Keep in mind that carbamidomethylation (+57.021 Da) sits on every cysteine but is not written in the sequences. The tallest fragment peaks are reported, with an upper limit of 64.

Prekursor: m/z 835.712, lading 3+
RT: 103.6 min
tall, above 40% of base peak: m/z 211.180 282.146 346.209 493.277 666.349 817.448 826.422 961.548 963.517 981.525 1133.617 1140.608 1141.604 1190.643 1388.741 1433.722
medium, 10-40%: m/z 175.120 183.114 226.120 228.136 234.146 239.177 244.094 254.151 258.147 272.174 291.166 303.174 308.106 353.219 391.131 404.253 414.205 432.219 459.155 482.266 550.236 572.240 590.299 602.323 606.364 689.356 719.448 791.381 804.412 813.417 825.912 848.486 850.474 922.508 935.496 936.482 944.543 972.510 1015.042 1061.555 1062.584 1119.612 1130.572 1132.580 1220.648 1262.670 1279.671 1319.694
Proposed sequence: FCLEGM(+15.99)EESGSEGLDELIFAQK, good
Modifications: oxidation on M6 | Molecular formula: C107H165N25O40S2 | Intensity explained: 26% | Backbone bonds with an ion: 10 of 21 | Protein's organism: Mus musculus | Precursor neutral mass: 2504.114 Da | Residues whose order the peaks leave open: F1-C2, L3-E4, G5-S11, G13-L14, A20-K22
Fragment matches: 346.209 = y3; 493.277 = y4; 606.364 = y5; 719.448 = y6; 848.486 = y7; 963.517 = y8; 482.266 = y8++; 1133.617 = y10; 1262.670 = y11; 308.106 = b2; 550.236 = b4; 258.147 = y2-NH3; 666.349 = y12-H2O++

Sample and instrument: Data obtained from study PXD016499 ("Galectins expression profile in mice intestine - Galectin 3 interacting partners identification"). organism=Mus musculus. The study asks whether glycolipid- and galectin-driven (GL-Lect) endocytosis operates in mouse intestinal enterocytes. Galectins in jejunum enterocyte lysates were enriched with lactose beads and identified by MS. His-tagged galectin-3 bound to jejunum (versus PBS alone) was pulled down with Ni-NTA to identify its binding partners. Sample details: strain: C57BL/6; material: jejunum enterocytes. The sample was digested using trypsin. Method used for fragmentation: HCD.